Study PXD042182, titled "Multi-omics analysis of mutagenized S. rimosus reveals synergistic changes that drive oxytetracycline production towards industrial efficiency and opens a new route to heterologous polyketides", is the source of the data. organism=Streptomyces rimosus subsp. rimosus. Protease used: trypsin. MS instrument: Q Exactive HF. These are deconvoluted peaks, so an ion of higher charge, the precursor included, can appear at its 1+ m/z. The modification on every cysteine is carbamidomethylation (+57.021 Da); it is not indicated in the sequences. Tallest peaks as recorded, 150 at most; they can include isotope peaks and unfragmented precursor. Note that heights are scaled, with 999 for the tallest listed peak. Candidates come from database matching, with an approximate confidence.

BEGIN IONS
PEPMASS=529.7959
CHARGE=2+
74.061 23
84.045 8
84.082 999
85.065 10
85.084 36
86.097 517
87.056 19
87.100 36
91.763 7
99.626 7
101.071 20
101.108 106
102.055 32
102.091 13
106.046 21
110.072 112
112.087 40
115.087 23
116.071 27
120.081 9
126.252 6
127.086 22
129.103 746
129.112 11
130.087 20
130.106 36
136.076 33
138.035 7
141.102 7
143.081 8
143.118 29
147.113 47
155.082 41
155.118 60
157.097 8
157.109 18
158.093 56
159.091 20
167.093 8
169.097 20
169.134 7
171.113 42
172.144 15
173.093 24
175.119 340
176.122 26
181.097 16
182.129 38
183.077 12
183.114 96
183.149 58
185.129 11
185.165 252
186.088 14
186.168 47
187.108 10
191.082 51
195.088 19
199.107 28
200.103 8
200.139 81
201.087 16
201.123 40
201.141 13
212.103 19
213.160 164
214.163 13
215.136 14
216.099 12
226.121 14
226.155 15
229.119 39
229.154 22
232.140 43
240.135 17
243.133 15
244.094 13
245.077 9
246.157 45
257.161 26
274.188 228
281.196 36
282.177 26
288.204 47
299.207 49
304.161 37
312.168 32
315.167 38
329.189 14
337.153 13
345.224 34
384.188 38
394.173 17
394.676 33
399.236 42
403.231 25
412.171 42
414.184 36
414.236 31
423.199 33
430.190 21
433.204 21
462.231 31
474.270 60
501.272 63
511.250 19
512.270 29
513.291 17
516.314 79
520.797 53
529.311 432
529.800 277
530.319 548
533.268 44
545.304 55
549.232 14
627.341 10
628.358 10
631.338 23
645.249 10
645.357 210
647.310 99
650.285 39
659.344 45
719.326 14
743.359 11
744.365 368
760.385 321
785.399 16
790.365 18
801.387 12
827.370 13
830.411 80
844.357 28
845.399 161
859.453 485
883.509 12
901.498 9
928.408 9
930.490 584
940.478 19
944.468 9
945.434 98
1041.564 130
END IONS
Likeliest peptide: KAVDELEVR (near certain)
PTMs: none
Chemical formula: C45H79N13O16
Bonds covered: 8 of 8
Taxon: Streptomyces rimosus
Observed mass: 1057.577 Da
Stretches of unproven order: none
Matched peaks: 84.045 [imm(E-H2O)], 84.082 [imm(K-NH3)], 85.084 [imm(K-NH3) isotope], 86.097 [imm(L/I)], 87.100 [imm(L/I) isotope], 101.108 [a1], 102.055 [imm(E)], 112.087 [imm(R-NH3)], 129.112 [imm(R)], 157.109 [y1-H2O], 158.093 [y1-NH3], 172.144 [a2], 175.119 [y1], 176.122 [y1 isotope], 182.129 [b2-H2O], 183.114 [b2-NH3], 199.107 [b4-NH3++], 200.139 [b2], 201.141 [b2 isotope], 257.161 [y2-NH3], 274.188 [y2], 281.196 [b3-H2O], 299.207 [b3], 403.231 [y3], 414.236 [b4], 516.314 [y4], 529.800 [parent++], 627.341 [y5-H2O], 645.357 [y5], 743.359 [y6-NH3], 760.385 [y6], 785.399 [b7], 859.453 [y7], 930.490 [y8]